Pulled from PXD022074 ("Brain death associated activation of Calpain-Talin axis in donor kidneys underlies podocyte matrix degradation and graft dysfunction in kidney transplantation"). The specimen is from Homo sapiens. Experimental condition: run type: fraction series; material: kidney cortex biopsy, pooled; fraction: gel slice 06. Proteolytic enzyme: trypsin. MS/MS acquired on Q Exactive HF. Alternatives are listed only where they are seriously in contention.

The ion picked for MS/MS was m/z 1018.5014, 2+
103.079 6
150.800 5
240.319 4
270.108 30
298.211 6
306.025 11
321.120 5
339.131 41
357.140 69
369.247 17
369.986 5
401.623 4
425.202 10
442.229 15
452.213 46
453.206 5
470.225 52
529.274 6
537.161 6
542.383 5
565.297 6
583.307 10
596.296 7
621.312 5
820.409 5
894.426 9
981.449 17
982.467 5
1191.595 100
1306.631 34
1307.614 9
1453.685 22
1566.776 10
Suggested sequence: (+26)-ENSLLFDPLSSSSSNKER [uncertain, 40%]
Identified fragments: 894.426 = y8, 981.449 = y9, 1191.595 = y11, 596.296 = y11^2, 1306.631 = y12, 1453.685 = y13, 1566.776 = y14, 270.108 = b2, 357.140 = b3, 470.225 = b4, 583.307 = b5, 529.274 = y4-NH3, 339.131 = b3-H2O, 452.213 = b4-H2O, 565.297 = b5-H2O, 442.229 = a4